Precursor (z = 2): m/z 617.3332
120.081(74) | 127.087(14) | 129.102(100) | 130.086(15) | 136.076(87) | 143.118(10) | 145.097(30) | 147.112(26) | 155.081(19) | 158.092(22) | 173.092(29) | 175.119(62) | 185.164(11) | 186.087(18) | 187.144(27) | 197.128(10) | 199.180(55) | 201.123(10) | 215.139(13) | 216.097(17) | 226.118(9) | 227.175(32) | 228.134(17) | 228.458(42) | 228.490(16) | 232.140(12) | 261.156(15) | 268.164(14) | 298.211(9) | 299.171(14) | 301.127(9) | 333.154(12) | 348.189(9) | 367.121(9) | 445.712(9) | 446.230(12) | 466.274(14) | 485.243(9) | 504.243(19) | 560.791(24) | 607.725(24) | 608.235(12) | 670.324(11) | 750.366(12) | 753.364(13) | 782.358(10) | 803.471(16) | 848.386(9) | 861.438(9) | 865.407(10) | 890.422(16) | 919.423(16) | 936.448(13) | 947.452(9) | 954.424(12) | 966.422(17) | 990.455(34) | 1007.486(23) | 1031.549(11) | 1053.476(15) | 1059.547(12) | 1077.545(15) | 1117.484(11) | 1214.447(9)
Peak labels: [(120.081, "Imm-F"), (158.092, "y(1)-NH3"), (175.119, "y(1)"), (199.180, "a(2)"), (227.175, "b(2)"), (298.211, "b(3)"), (504.243, "y(8) 2+"), (560.791, "y(9) 2+"), (848.386, "y(6)-NH3"), (865.407, "y(6)"), (919.423, "y(7)-NH3"), (936.448, "y(7)"), (990.455, "y(8)-NH3"), (1007.486, "y(8)"), (1031.549, "a(9)"), (1059.547, "b(9)")]
ID: LLAAFEERER (almost certain)
Modified residues: none
Monoisotopic mass: 1232.6513 Da
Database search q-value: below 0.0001
Source protein: Chromobox protein homolog 8 (CBX8, Q9HC52)
Likely interfering peptide: ATLNAFLYHM[Oxidation]GQHSNK, 3+, precursor 616.63. Ions: y(1) 147.112, b(2) 173.092, y(2) 261.156, y(3) 348.189, y(4) 485.243, y(6) 670.324, y(8) 954.424, y(9) 1117.484

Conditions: The sample was sourced from Homo sapiens. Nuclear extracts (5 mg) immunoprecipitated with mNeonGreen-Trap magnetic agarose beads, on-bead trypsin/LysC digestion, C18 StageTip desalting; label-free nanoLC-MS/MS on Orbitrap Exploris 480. The sample: strain: HEK-293T; material: nuclear extract; extract: mNeonGreen-Trap immunoprecipitation. Proteins were proteolysed with trypsin. Run on Orbitrap Exploris 480, fragmented with HCD.